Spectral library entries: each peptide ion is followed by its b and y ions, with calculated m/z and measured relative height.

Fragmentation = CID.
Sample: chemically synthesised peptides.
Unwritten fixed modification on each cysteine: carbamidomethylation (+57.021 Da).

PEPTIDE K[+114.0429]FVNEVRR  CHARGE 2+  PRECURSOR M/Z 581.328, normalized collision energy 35
175.119 ... 3899 y1
280.169 ... 100 y4++
331.220 ... 200 y2
337.191 ... 300 y5++
386.725 ... 1200 y6++
390.214 ... 3401 b2
416.222 ... 200 b6++
430.288 ... 6001 y3
460.259 ... 2800 y7++
489.282 ... 7002 b3
494.272 ... 2400 b7++
559.331 ... 3401 y4
603.325 ... 900 b4
673.374 ... 1899 y5
732.367 ... 4199 b5
772.442 ... 1801 y6
831.436 ... 1899 b6
919.511 ... 400 y7
987.537 ... 10000 b7

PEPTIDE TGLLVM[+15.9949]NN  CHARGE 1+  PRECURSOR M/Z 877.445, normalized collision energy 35
272.160 ... 400 b3
385.245 ... 1400 b4
394.139 ... 10000 y3
484.313 ... 4099 b5
493.208 ... 7598 y4
606.292 ... 3701 y5
631.348 ... 6602 b6
719.376 ... 3301 y6
745.391 ... 5601 b7
776.397 ... 500 y7

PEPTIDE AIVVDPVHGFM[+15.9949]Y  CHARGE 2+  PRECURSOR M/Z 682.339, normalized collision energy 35
284.197 ... 3000 b3
329.117 ... 1899 y2
383.265 ... 1899 b4
385.171 ... 300 y6++
433.697 ... 200 y7++
476.185 ... 200 y3
491.210 ... 400 y8++
498.292 ... 2300 b5
518.285 ... 600 b10++
533.206 ... 700 y4
540.745 ... 1000 y9++
590.279 ... 10000 y10++
591.802 ... 9102 b11++
595.345 ... 400 b6
646.821 ... 700 y11++
670.265 ... 1000 y5
694.413 ... 600 b7
769.334 ... 300 y6
831.472 ... 600 b8
866.387 ... 7100 y7
888.494 ... 300 b9
981.413 ... 9102 y8
1035.562 ... 3999 b10
1080.482 ... 6699 y9
1179.550 ... 3701 y10
1182.598 ... 1300 b11

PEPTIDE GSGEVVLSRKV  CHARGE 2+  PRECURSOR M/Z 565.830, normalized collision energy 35
202.082 ... 200 b3
246.181 ... 600 y2
331.125 ... 1500 b4
351.237 ... 500 y6++
400.771 ... 1700 y7++
402.282 ... 2000 y3
430.193 ... 2000 b5
443.243 ... 1100 b9++
465.293 ... 1200 y8++
489.314 ... 6401 y4
493.803 ... 4299 y9++
507.291 ... 2000 b10++
529.262 ... 2800 b6
537.319 ... 2500 y10++
602.398 ... 7900 y5
642.346 ... 1300 b7
701.467 ... 10000 y6
729.378 ... 500 b8
800.535 ... 4600 y7
885.479 ... 2800 b9
929.578 ... 100 y8
986.599 ... 400 y9
1013.574 ... 400 b10

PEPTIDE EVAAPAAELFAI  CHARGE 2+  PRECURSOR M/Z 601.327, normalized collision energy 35
203.139 ... 1250 y2
229.118 ... 1875 b2
300.155 ... 625 b3
350.207 ... 937 y3
371.193 ... 2187 b4
463.292 ... 3124 y4
468.245 ... 312 b5
539.282 ... 1875 b6
592.334 ... 10000 y5
610.320 ... 1250 b7
663.371 ... 937 y6
734.408 ... 312 y7
739.362 ... 3124 b8
831.461 ... 5313 y8
852.446 ... 3436 b9
902.498 ... 1562 y9
973.535 ... 937 y10
999.515 ... 3749 b10
1070.552 ... 3436 b11

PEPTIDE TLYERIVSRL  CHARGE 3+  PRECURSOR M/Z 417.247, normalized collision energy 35
188.121 ... 200 y3++
215.139 ... 1000 b2
375.235 ... 100 y3
436.769 ... 400 y7++
518.301 ... 10000 y8++
574.843 ... 200 y9++

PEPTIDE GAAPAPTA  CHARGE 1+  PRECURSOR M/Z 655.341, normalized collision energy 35
288.155 ... 3201 y3
297.156 ... 100 b4
368.193 ... 1300 b5
456.245 ... 10000 y5
465.246 ... 100 b6
527.282 ... 1801 y6
566.293 ... 1400 b7

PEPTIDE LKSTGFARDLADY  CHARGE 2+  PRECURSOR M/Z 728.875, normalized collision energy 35
242.186 ... 600 b2
297.108 ... 300 y2
329.218 ... 300 b3
353.200 ... 300 b7++
368.145 ... 100 y3
412.201 ... 300 y7++
431.251 ... 200 b8++
481.229 ... 200 y4
485.735 ... 400 y8++
487.287 ... 300 b5
488.764 ... 200 b9++
545.306 ... 500 b10++
564.770 ... 200 y10++
580.825 ... 2600 b11++
596.256 ... 700 y5
608.286 ... 100 y11++
634.356 ... 300 b6
638.338 ... 10000 b12++
672.333 ... 1899 y12++
705.393 ... 800 b7
752.357 ... 200 y6
823.394 ... 600 y7
861.494 ... 200 b8
970.463 ... 700 y8
976.521 ... 900 b9
1027.484 ... 1100 y9
1089.605 ... 600 b10
1128.532 ... 1200 y10
1160.642 ... 300 b11
1215.564 ... 3999 y11

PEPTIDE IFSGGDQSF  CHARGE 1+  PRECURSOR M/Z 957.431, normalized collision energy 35
348.192 ... 100 b3
381.177 ... 400 y3
462.235 ... 300 b5
496.204 ... 1100 y4
553.225 ... 300 y5
577.262 ... 2400 b6
610.247 ... 2300 y6
697.279 ... 10000 y7
705.320 ... 5298 b7
792.352 ... 6499 b8
844.347 ... 1300 y8

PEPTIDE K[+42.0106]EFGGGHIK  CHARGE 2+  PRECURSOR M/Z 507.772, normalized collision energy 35
147.113 ... 100 y1
260.197 ... 500 y2
300.155 ... 2800 b2
378.177 ... 200 b7++
397.256 ... 200 y3
422.719 ... 200 y8++
434.719 ... 200 b8++
447.224 ... 1700 b3
454.277 ... 200 y4
568.320 ... 3101 y6
715.389 ... 10000 y7
755.347 ... 1100 b7
844.431 ... 800 y8
868.431 ... 1801 b8

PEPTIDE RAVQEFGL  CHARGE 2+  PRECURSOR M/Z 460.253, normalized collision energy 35
132.102 ... 400 y1
189.123 ... 5000 y2
228.146 ... 800 b2
327.214 ... 1400 b3
336.192 ... 3401 y3
366.195 ... 1100 b6++
394.706 ... 5298 b7++
455.272 ... 1400 b4
465.234 ... 300 y4
584.315 ... 4800 b5
593.293 ... 1000 y5
692.361 ... 200 y6
731.383 ... 10000 b6
788.405 ... 5801 b7